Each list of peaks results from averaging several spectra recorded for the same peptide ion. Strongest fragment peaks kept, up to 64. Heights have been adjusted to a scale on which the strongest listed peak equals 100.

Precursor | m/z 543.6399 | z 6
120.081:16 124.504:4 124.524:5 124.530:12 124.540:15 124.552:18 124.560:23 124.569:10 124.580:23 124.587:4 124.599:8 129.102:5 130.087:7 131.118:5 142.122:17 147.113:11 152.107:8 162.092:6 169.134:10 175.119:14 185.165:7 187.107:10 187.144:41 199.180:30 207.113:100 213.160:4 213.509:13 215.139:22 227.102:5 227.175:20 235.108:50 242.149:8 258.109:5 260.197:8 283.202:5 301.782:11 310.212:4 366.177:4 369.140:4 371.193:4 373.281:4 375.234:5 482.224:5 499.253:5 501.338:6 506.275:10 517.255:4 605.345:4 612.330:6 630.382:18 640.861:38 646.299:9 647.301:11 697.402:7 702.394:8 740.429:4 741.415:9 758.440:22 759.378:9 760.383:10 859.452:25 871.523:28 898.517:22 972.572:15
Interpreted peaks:
mz,ion
207.113,a2+
235.108,b2+
640.861,y11++
898.517,y8+
120.081,imm. F
175.119,y1+
506.275,y4+
702.394,y6+
697.402,y12++
375.234,y3+
310.212,internal-VLP
605.345,y5+
Assignment: AYVVLPN[Deamidated]QFQALRKSFIPERPVPVMVTR
Estimated probability: 0.90
Formula: C151H242N40O38S
Bond coverage: 9 of 27

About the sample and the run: The origin of the sample is Escherichia coli. Peptides were fragmented with HCD.